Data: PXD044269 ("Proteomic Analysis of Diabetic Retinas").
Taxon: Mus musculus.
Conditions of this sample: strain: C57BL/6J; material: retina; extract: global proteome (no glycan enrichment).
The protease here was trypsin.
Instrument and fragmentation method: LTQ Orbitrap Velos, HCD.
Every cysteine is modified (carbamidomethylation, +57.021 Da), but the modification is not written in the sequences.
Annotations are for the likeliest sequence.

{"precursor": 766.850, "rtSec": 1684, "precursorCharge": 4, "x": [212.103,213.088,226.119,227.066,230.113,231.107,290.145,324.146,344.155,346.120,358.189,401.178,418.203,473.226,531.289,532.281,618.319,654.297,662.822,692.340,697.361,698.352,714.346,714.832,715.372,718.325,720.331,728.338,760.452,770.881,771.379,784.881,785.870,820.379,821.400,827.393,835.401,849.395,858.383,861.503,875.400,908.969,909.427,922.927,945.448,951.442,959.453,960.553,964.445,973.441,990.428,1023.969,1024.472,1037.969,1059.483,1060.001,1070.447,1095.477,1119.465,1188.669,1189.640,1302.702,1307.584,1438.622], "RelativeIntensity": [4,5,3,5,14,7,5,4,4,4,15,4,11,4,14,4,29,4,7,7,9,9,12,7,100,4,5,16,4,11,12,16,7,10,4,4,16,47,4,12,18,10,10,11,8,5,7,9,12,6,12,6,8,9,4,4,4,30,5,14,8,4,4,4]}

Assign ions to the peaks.
290.145: y2 +DR | 418.203: y3 +Q | 531.289: y4 +L | 618.319: y5 +S | 715.372: y6 +P | 358.189: y6^2 | 875.400: y7 +C | 990.428: y8 +D | 1119.465: y9 +E | 820.379: b6 | 662.822: b10^2 | 728.338: b11^2 +M | 784.881: b12^2 +I | 849.395: b13^2 +E | 922.927: b14^2 +F | 973.441: b15^2 +T | 1037.969: b16^2 +E | 1095.477: b17^2 +D | 401.178: y3-17 | 697.361: y6-18 | 698.352: y6-17 | 858.383: y7-17 | 1307.584: b10-17 | 654.297: b10-17^2 | 1438.622: b11-17 | 964.445: b15-18^2 | 473.226: int(RGQM)

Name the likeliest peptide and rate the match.
1. LYEREEYRGQMIEFTEDCPSLQDR, probability 0.99
Likely also present: TQNPMVTGTSVLGVK, charge 2, m/z 766.41; its peaks: 230.113: b2 | 344.155: b3 | 760.452: y8 | 861.503: y9 | 1302.702: y13